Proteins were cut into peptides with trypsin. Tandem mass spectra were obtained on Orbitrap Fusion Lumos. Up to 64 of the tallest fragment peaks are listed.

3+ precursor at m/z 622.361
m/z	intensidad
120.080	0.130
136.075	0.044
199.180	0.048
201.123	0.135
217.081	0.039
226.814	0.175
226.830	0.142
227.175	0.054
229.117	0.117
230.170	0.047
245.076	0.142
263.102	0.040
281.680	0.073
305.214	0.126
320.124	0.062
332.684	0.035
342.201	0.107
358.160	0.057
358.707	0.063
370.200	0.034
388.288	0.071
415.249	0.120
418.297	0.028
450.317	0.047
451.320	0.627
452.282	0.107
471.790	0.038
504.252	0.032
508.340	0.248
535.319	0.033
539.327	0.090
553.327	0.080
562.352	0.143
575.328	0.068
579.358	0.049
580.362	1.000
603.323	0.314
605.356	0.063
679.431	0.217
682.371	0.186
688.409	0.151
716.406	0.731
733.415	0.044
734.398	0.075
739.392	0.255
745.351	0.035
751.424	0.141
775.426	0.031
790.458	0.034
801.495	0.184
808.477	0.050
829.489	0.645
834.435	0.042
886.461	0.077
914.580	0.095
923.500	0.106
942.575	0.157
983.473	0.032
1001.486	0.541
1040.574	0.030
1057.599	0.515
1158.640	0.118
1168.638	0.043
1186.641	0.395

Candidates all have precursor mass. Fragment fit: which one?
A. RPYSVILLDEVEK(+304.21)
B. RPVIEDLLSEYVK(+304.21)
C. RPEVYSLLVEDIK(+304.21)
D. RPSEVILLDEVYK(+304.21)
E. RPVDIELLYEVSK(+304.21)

Candidate A.

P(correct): 99%
Annotation: 136.075: Imm-Y, 199.180: int(IL-CO), 201.123: int(LD-CO), 217.081: int(DE-CO), 227.175: int(IL), 229.117: int(LD), 245.076: int(DE), 281.680: y2-H2O++, 305.214: whole tag, 342.201: int(LLD), 358.160: int(LDE), 358.707: b6++, 415.249: b7++, 451.320: y1, 471.790: b8++, 504.252: b4, 562.352: y2-H2O, 575.328: a5, 580.362: y2, 603.323: b5, 679.431: y3, 688.409: a6, 716.406: b6, 790.458: y4-H2O, 801.495: a7, 808.477: y4, 829.489: b7, 914.580: a8, 923.500: y5, 942.575: b8, 1040.574: b9-NH3, 1057.599: b9, 1158.640: a10, 1168.638: b10-H2O, 1186.641: b10